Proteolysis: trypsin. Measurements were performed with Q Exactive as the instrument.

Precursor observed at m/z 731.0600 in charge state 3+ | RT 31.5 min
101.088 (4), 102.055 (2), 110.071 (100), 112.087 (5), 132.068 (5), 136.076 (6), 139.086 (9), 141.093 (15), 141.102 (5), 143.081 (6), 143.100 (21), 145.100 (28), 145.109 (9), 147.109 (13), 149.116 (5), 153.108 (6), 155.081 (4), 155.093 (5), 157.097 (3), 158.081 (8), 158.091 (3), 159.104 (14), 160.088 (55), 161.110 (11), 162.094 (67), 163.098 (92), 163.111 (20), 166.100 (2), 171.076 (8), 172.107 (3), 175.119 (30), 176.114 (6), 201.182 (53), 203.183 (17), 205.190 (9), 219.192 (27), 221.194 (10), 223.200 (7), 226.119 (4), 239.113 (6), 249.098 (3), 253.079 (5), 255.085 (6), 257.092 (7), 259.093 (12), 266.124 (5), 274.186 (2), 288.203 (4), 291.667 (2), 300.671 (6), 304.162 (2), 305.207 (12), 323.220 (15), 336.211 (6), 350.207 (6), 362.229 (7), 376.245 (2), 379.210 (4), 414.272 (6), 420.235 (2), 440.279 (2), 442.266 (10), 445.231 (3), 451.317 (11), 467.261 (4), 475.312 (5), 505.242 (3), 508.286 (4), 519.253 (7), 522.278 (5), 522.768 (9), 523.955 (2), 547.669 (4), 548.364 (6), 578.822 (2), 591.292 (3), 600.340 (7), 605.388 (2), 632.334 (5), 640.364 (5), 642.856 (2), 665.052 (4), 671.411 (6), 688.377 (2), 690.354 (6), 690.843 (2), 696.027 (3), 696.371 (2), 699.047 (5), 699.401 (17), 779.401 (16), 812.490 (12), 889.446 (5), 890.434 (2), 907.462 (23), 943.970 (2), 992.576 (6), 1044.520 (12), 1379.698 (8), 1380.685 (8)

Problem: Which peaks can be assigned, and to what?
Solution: y1 +R 175.12, y2 +E 304.16, y4 +TN 519.25, y5 +I 632.33, y6 +F 779.40, y7 +Q 907.46, y8 +H 1044.52, y8++ 522.77, y9++ +H 591.29, b1 +(itraq8)-H 442.27, b3 +TG 600.34, b3++ 300.67, b4 +V 699.40, b4++ 350.21, b5 +I 812.49, b9++ 642.86, y1-NH3 158.09, y7-H2O 889.45, y7-NH3 890.43, y7-H2O++ 445.23, b3-H2O++ 291.67, b7-H2O 992.58, a1 414.27, a4 671.41, E immonium 102.06, H immonium 110.07, R-NH3 immonium 112.09

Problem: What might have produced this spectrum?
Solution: (itraq8)-HTGVIPTHHQFITNER, probability 0.99